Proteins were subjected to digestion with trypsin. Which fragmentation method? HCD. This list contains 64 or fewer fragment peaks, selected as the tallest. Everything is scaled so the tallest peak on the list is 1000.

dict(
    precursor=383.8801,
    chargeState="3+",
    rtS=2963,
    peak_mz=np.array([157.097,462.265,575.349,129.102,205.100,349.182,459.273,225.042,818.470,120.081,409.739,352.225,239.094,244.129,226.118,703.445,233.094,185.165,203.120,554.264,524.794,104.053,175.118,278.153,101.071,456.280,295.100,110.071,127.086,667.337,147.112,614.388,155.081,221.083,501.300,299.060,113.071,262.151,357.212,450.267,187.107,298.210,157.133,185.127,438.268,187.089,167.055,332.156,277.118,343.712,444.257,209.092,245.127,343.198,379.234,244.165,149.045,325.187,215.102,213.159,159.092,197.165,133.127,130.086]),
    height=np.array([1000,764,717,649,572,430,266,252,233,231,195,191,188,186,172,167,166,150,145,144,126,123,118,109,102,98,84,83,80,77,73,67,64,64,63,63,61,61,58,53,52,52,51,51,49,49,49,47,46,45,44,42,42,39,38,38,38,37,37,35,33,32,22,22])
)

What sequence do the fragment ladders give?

The uncharged mass of the precursor at m/z 383.8801 (3+) is 1148.618 Da.

Start at 19.018 (water plus a proton) and follow the y series from the C-terminus:
y1 175.118: +156.100 = R
y2 262.151: +87.033 = S
y3 349.182: +87.031 = S
y4 462.265: +113.083 = L/I
y5 575.349: +113.084 = L/I
y6 703.445: +128.096 = K
y7 818.470: +115.025 = D
From the end of the y ladder to the whole peptide (MH+): 331.16 = a gap that this step does not resolve

Reading, N- to C-terminus: [gap 331.16]DKLLSSR (unresolved stretches are given as masses). L = Leu or Ile.

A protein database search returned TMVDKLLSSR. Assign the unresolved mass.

- TMV: calculated 331.157, observed 331.16
Whole peptide: calculated 1148.622 Da, measured 1148.618.

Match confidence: 99%
Peak labels:
- 104.053: Imm-M
- 175.118: y1
- 187.107: int VD-CO
- 205.100: a2
- 215.102: int VD
- 233.094: b2
- 244.129: int DK
- 262.151: y2
- 332.156: y3-NH3
- 343.198: int VDK
- 343.712: y6-NH3^2+
- 349.182: y3
- 352.225: y6^2+
- 357.212: int DKL
- 409.739: y7^2+
- 444.257: y4-H2O
- 450.267: y8-H2O^2+
- 456.280: int VDKL
- 459.273: y8^2+
- 462.265: y4
- 524.794: y9^2+
- 575.349: y5
- 703.445: y6
- 818.470: y7